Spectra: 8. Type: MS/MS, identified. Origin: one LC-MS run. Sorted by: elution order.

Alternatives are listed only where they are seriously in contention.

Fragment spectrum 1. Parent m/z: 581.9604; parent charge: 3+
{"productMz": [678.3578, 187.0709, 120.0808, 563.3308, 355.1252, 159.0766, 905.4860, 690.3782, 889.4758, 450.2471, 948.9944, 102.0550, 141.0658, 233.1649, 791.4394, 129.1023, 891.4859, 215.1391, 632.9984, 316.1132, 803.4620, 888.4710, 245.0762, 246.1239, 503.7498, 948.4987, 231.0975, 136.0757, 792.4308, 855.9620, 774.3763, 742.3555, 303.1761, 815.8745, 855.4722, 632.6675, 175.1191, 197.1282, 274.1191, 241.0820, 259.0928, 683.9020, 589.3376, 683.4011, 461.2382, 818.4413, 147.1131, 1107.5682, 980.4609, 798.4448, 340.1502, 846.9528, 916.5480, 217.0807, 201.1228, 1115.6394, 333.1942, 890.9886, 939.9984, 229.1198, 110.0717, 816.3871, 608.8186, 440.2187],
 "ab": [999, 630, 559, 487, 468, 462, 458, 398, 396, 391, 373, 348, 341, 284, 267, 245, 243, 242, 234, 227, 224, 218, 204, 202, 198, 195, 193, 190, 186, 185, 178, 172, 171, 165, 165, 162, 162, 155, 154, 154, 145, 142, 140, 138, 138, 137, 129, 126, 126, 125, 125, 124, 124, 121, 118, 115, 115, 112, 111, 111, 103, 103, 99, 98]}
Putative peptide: LFNDFSEVTTKEWK 0.90
Bonds covered: 6 of 13
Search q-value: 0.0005
From protein: Methylmalonyl-CoA mutase (Celly_0245, F0RH42)
Location: 6-19
Order not fixed by the main ion series: L1-F2, N3-F5, S6-E7, T9-E12
Fragment assignments: 102.06 -> immonium E, 120.08 -> immonium F, 129.10 -> y1-H2O, 147.11 -> y1, 233.16 -> a2, 333.19 -> y2, 742.36 -> y12²⁺, 792.43 -> y6, 891.49 -> y7, 1107.57 -> y9

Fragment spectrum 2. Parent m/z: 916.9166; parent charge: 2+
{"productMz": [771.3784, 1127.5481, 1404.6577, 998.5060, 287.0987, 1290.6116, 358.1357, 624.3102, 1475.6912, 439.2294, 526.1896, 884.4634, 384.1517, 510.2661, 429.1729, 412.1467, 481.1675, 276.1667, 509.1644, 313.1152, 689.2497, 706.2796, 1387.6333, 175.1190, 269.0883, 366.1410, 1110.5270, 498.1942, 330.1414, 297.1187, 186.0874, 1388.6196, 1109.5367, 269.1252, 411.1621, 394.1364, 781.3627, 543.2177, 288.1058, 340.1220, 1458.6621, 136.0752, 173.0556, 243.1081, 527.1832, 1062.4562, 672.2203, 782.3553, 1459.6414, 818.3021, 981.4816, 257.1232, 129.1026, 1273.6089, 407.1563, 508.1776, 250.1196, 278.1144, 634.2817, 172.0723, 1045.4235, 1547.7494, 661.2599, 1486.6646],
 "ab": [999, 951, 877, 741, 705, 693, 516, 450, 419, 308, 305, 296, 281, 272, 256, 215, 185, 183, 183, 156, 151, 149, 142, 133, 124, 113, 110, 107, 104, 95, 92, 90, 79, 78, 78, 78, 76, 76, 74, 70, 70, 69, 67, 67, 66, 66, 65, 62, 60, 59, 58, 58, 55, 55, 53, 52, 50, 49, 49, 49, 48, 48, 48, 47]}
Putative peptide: DGNAANYENIFNAYTR 0.99
Bonds covered: 14 of 15
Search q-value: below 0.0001
From protein: Uncharacterized protein (Celly_2654, F0R9X6)
Location: 98-113
Order not fixed by the main ion series: D1-G2
Fragment assignments: 136.08 -> immonium Y, 172.07 -> internal GN, 173.06 -> b2, 175.12 -> y1, 186.09 -> internal NA, 243.11 -> internal GNA, 250.12 -> internal NY-CO, 257.12 -> internal NAA, 269.09 -> b3-H2O, 276.17 -> y2, 278.11 -> internal NY, 287.10 -> b3, 330.14 -> a4, 340.12 -> b4-H2O, 358.14 -> b4, 407.16 -> internal NYE, 411.16 -> b5-H2O, 412.15 -> b5-NH3, 429.17 -> b5, 439.23 -> y3, 510.27 -> y4, 526.19 -> b6-NH3, 543.22 -> b6, 624.31 -> y5, 689.25 -> b7-NH3, 706.28 -> b7, 771.38 -> y6, 818.30 -> b8-NH3, 884.46 -> y7, 981.48 -> y8-NH3, 998.51 -> y8, 1045.42 -> b10-NH3, 1062.46 -> b10, 1109.54 -> y9-H2O, 1110.53 -> y9-NH3, 1127.55 -> y9, 1290.61 -> y10, 1387.63 -> y11-NH3, 1404.66 -> y11, 1458.66 -> y12-NH3, 1475.69 -> y12

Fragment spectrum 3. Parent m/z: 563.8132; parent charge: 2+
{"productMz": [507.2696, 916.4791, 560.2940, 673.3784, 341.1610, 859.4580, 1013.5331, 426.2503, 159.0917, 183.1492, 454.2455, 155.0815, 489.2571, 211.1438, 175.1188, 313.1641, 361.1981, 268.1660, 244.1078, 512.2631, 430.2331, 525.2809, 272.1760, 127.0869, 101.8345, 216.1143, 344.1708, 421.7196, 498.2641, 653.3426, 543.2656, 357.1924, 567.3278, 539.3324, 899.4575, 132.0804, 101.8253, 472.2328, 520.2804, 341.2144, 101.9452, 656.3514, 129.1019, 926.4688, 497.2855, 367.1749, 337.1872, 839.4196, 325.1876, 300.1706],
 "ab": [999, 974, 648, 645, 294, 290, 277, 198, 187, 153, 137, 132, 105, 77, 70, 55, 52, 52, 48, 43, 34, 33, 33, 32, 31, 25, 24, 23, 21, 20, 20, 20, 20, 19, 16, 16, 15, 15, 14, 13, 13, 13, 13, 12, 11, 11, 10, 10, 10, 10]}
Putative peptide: LPGWIAQWR 0.99
Bonds covered: 8 of 8
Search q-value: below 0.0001
From protein: Citrate synthase (Celly_2176, F0RF22)
Location: 389-397
Order not fixed by the main ion series: none
Fragment assignments: 127.09 -> internal PG-CO, 155.08 -> internal PG, 159.09 -> immonium W, 175.12 -> y1, 183.15 -> a2, 211.14 -> b2, 216.11 -> internal GW-CO, 244.11 -> internal GW, 268.17 -> b3, 272.18 -> internal WI-CO, 300.17 -> internal WI, 341.16 -> internal PGW, 344.17 -> y2-NH3, 357.19 -> internal GWI, 361.20 -> y2, 421.72 -> y6-NH3²⁺, 426.25 -> a4, 430.23 -> y6²⁺, 454.25 -> b4, 472.23 -> y3-NH3, 489.26 -> y3, 507.27 -> y8²⁺, 525.28 -> internal PGWIA, 539.33 -> a5, 543.27 -> y4-NH3, 560.29 -> y4, 567.33 -> b5, 653.34 -> internal PGWIAQ, 656.35 -> y5-NH3, 673.38 -> y5, 859.46 -> y6, 899.46 -> y7-NH3, 916.48 -> y7, 1013.53 -> y8

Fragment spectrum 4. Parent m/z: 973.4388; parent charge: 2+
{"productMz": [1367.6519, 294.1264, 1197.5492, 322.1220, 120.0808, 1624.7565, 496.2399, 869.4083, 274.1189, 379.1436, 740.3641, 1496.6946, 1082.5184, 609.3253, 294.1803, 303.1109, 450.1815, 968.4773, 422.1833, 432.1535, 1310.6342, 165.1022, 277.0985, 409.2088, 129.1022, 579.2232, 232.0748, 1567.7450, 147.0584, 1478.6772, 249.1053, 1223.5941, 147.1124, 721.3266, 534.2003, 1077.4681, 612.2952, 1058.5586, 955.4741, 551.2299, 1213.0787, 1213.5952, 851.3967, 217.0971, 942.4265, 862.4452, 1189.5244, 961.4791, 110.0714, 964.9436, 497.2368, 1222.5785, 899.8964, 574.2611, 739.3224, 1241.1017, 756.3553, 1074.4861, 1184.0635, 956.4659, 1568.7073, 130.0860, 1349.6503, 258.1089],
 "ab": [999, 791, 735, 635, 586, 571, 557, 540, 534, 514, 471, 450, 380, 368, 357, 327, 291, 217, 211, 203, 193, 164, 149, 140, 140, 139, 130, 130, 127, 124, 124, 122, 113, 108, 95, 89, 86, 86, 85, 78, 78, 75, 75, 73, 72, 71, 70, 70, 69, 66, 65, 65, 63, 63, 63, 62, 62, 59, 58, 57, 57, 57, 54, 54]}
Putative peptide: FC[+71.0371]GAEGLDNVEMLSDFK 0.90
From protein: Thiol peroxidase (tpx, F0RDA7)
Location: 93-109
Fragment assignments: 120.08 -> immonium F, 129.10 -> y1-H2O, 130.09 -> y1-NH3, 147.11 -> y1, 232.07 -> internal C[+71.0371]G, 258.11 -> internal GAE, 294.13 -> a2, 294.18 -> y2, 303.11 -> internal C[+71.0371]GA, 322.12 -> b2, 379.14 -> b3, 409.21 -> y3, 422.18 -> a4, 432.15 -> internal C[+71.0371]GAE, 450.18 -> b4, 496.24 -> y4, 551.23 -> a5, 579.22 -> b5, 609.33 -> y5, 740.36 -> y6, 851.40 -> y7-H2O, 869.41 -> y7, 899.90 -> y16²⁺, 968.48 -> y8, 1077.47 -> b10, 1082.52 -> y9, 1197.55 -> y10, 1310.63 -> y11, 1349.65 -> y12-H2O, 1367.65 -> y12, 1478.68 -> y13-H2O, 1496.69 -> y13, 1567.75 -> y14, 1624.76 -> y15

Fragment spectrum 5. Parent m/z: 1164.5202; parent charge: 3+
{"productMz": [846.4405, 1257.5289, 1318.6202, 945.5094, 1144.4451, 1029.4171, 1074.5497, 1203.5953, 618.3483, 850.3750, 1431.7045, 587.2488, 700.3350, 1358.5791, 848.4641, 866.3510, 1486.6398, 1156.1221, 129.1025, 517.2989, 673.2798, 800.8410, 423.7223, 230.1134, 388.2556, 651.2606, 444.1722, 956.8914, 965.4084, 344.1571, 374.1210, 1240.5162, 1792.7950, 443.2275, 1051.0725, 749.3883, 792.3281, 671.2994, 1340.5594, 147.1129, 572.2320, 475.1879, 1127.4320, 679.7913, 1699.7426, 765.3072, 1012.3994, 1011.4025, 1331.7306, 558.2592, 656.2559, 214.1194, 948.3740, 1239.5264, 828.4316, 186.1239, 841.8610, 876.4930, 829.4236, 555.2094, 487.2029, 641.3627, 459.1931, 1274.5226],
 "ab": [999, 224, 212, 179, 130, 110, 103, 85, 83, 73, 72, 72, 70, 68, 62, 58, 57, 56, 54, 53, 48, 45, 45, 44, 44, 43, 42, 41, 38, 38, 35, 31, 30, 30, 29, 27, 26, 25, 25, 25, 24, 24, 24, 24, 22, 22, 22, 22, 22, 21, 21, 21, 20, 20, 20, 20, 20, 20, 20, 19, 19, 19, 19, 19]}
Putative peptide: KYDEDNTYDITQNVDDMLDEEVPMTEQIK 0.99
Bonds covered: 22 of 28
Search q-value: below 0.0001
From protein: TonB family protein (Celly_1880, F0RCK6)
Location: 38-66
Order not fixed by the main ion series: K1-D5, Q27-I28
Fragment assignments: 129.10 -> y1-H2O, 147.11 -> y1, 186.12 -> internal NV-CO, 214.12 -> internal NV, 230.11 -> internal TQ, 344.16 -> internal TQN, 374.12 -> internal DEE, 388.26 -> y3, 423.72 -> y7²⁺, 443.23 -> internal TQNV, 444.17 -> internal NVDD, 459.19 -> internal PMTE, 475.19 -> internal DDML, 487.20 -> internal LDEE, 517.30 -> y4, 587.25 -> internal PMTEQ, 618.35 -> y5, 651.26 -> b5, 679.79 -> b11²⁺, 700.34 -> internal PMTEQI, 749.39 -> y6, 765.31 -> b6, 792.33 -> b13-NH3²⁺, 800.84 -> b13²⁺, 828.43 -> y7-H2O, 841.86 -> b14-NH3²⁺, 846.44 -> y7, 850.38 -> b14²⁺, 866.35 -> b7, 945.51 -> y8, 956.89 -> b16-NH3²⁺, 965.41 -> b16²⁺, 1011.40 -> b8-H2O, 1012.40 -> b8-NH3, 1029.42 -> b8, 1074.55 -> y9, 1144.45 -> b9, 1203.60 -> y10, 1239.53 -> b10-H2O, 1257.53 -> b10, 1318.62 -> y11, 1340.56 -> b11-H2O, 1358.58 -> b11, 1431.70 -> y12, 1486.64 -> b12, 1699.74 -> b14, 1792.80 -> y15

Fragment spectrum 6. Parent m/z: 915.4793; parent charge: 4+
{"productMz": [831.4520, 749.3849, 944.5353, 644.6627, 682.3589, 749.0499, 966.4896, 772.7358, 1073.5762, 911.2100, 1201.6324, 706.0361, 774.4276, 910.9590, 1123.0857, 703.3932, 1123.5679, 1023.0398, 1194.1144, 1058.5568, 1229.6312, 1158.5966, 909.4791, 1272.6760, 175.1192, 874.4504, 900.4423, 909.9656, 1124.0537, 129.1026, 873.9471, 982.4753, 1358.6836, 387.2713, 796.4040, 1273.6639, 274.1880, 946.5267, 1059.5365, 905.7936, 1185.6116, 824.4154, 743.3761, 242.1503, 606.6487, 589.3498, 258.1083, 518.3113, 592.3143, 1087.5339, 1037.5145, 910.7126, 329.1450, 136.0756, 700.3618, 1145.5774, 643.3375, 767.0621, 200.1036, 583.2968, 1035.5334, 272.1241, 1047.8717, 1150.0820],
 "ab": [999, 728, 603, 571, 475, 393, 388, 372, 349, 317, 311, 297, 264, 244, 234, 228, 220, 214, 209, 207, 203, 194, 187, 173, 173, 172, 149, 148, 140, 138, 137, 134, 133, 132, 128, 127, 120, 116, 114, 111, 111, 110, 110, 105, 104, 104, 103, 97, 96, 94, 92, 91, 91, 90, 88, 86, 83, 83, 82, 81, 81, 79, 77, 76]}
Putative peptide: ELSNKAPGTFHHSLQVANLAEAAAQEIGANAMLVR 0.98
Bonds covered: 21 of 34
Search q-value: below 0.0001
From protein: 7TM receptor with intracellular metal dependent phosphohydrolase (Celly_2418, F0RHG9)
Location: 466-500
Order not fixed by the main ion series: E1-A6, P7-Q15
Fragment assignments: 175.12 -> y1, 200.10 -> internal AQ, 242.15 -> internal LQ, 258.11 -> internal QE, 272.12 -> internal AEA, 274.19 -> y2, 329.15 -> internal AQE, 387.27 -> y3, 518.31 -> y4, 589.35 -> y5, 592.31 -> y11-H2O²⁺, 606.65 -> b17³⁺, 643.34 -> b6, 644.66 -> b18³⁺, 682.36 -> b19³⁺, 703.39 -> y6, 706.04 -> b20³⁺, 749.05 -> b21³⁺, 749.38 -> b21³⁺ isotope, 772.74 -> b22³⁺, 774.43 -> y7, 796.40 -> b23³⁺, 824.42 -> b15²⁺, 831.45 -> y8, 873.95 -> b16²⁺, 874.45 -> b16²⁺ isotope, 905.79 -> b26³⁺, 909.48 -> b17²⁺, 911.21 -> precursor-NH3⁴⁺, 944.54 -> y9, 966.49 -> b18²⁺, 1023.04 -> b19²⁺, 1047.87 -> b31³⁺, 1058.56 -> b20²⁺, 1073.58 -> y10, 1123.09 -> b21²⁺, 1150.08 -> b22-NH3²⁺, 1158.60 -> b22²⁺, 1185.61 -> b23-NH3²⁺, 1194.11 -> b23²⁺, 1201.63 -> y11, 1229.63 -> b24²⁺, 1272.68 -> y12

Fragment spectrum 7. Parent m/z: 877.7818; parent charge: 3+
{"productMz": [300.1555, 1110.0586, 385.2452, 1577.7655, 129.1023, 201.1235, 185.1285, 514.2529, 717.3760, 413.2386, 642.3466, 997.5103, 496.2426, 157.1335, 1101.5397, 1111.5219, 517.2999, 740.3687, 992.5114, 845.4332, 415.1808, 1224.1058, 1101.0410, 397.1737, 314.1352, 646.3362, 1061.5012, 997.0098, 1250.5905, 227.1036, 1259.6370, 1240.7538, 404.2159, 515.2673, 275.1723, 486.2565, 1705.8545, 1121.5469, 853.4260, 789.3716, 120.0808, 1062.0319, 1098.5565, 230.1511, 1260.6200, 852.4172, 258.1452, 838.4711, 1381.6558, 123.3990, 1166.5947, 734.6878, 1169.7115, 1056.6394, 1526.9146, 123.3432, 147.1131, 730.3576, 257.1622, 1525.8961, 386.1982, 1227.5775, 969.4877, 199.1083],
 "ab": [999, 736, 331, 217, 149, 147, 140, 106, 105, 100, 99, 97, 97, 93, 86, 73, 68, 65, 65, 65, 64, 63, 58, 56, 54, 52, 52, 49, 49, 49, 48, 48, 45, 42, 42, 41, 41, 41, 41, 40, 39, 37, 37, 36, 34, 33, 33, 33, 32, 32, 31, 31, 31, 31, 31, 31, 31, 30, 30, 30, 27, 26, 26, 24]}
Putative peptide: IADIPESTVKPVMEEFQAELEQK 0.99
Bonds covered: 19 of 22
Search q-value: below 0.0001
From protein: Phospholipid/glycerol acyltransferase (Celly_1752, F0RBF4)
Location: 573-595
Order not fixed by the main ion series: S7-V9, P11-V12
Fragment assignments: 120.08 -> immonium F, 129.10 -> y1-H2O, 147.11 -> y1, 157.13 -> a2, 185.13 -> b2, 199.11 -> internal PE-CO, 201.12 -> internal TV, 227.10 -> internal PE, 257.16 -> y2-H2O, 258.15 -> y2-NH3, 275.17 -> y2, 300.16 -> b3, 314.14 -> internal PES, 385.25 -> a4, 386.20 -> y3-H2O, 404.22 -> y3, 413.24 -> b4, 415.18 -> internal PEST, 514.25 -> internal PESTV, 517.30 -> y4, 642.35 -> internal PESTVK, 646.34 -> y5, 717.38 -> y6, 789.37 -> y13²⁺, 845.43 -> y7, 853.43 -> y14²⁺, 992.51 -> y8, 997.01 -> y17²⁺, 997.51 -> y17²⁺ isotope, 1061.50 -> y18²⁺, 1101.04 -> y19-H2O²⁺, 1101.54 -> y19-NH3²⁺, 1110.06 -> y19²⁺, 1121.55 -> y9, 1166.59 -> y20²⁺, 1224.11 -> y21²⁺, 1250.59 -> y10, 1259.64 -> y22²⁺, 1381.66 -> y11, 1577.77 -> y13, 1705.85 -> y14

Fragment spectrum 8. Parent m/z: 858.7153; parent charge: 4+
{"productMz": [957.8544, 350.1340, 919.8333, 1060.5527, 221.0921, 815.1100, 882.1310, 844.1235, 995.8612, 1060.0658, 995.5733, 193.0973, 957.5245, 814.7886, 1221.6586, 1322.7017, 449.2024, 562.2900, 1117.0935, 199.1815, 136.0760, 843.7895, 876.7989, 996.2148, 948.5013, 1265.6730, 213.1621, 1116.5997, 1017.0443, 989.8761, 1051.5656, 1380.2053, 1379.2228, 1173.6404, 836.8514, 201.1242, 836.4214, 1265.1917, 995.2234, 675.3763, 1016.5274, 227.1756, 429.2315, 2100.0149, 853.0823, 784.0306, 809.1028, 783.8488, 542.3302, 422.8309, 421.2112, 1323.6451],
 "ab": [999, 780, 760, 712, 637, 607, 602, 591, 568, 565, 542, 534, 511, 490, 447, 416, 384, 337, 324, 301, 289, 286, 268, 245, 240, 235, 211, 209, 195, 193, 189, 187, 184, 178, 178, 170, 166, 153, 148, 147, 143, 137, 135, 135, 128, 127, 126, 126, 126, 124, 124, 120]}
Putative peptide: GYEVLLLDSPIISHLMQKLETSKENISFAR 0.90
Bonds covered: 13 of 29
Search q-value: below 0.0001
From protein: Chaperone protein HtpG (Celly_0492, F0R9Z8)
Location: 454-483
Order not fixed by the main ion series: G1-Y2, P10-I11, H14-T21, S22-K23, E24-R30
Fragment assignments: 136.08 -> immonium Y, 193.10 -> a2, 199.18 -> internal LL-CO, 201.12 -> internal IS, 213.16 -> internal VL, 221.09 -> b2, 227.18 -> internal LL, 350.13 -> b3, 421.21 -> a4, 449.20 -> b4, 562.29 -> b5, 675.38 -> b6, 814.79 -> y21³⁺, 836.42 -> y7, 843.79 -> y22³⁺, 844.12 -> y22³⁺ isotope, 882.13 -> y23³⁺, 919.83 -> y24³⁺, 957.52 -> y25³⁺, 957.85 -> y25³⁺ isotope, 995.22 -> y26³⁺, 1016.53 -> y17²⁺, 1051.57 -> y9, 1060.07 -> y18²⁺, 1116.60 -> y19²⁺, 1117.09 -> y19²⁺ isotope, 1221.66 -> y21²⁺, 1265.19 -> y22²⁺, 1322.70 -> y23²⁺, 1379.22 -> y24²⁺

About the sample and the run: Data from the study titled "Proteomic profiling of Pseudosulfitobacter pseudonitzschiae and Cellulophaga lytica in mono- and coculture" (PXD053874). The study covers Cellulophaga lytica and Pseudosulfitobacter pseudonitzschiae. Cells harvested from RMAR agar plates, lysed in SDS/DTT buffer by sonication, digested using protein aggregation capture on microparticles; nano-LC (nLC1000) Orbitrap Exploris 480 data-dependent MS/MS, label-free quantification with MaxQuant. The sample: material: cells from agar colonies; medium: RMAR agar (1.2% agar). Protease for the digest: trypsin. Note that the data were acquired on Orbitrap Exploris 480 with HCD fragmentation.